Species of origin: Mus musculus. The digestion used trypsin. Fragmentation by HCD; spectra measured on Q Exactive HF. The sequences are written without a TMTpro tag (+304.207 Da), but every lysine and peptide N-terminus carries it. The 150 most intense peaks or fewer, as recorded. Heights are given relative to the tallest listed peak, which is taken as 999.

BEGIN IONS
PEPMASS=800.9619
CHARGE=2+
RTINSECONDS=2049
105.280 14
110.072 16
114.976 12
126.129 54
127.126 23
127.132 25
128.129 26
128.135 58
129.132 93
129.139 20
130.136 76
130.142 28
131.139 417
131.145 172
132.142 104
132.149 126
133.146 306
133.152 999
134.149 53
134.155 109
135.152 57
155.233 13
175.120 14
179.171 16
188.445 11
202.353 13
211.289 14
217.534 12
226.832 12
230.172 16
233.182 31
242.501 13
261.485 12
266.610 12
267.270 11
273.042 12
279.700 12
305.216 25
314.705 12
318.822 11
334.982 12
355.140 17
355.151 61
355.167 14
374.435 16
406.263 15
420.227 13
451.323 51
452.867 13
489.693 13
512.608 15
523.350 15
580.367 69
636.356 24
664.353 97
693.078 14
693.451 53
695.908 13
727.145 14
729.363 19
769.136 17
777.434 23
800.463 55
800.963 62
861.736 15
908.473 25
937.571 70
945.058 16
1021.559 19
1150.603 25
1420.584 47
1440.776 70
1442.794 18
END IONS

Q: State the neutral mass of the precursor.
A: The neutral mass is 1599.909 Da, from (m/z − 1.00728) × 2.

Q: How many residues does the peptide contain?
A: Peptide length = 8 residues.

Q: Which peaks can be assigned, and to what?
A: 451.323 -> y(1) +K, 580.367 -> y(2) +E, 693.451 -> y(3) +I, 937.571 -> y(5) +PF, 406.263 -> b(1) +T, 664.353 -> b(3) +EE, 908.473 -> b(5) +PF, 1021.559 -> b(6) +I, 1150.603 -> b(7) +E, 636.356 -> a(3), 800.963 -> parent(2+), 305.216 -> cleaved tag, 126.129 -> reporter, 127.126 -> reporter, 127.132 -> reporter, 128.129 -> reporter, 128.135 -> reporter, 129.132 -> reporter, 129.139 -> reporter, 130.136 -> reporter, 130.142 -> reporter, 131.139 -> reporter, 131.145 -> reporter, 132.142 -> reporter, 132.149 -> reporter, 133.146 -> reporter, 133.152 -> reporter, 134.149 -> reporter, 134.155 -> reporter, 135.152 -> reporter

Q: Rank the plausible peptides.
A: TEEPFIEK
Reliability: 95%

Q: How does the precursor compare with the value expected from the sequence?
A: We calculate m/z 800.9575, so the error is +5.4 ppm.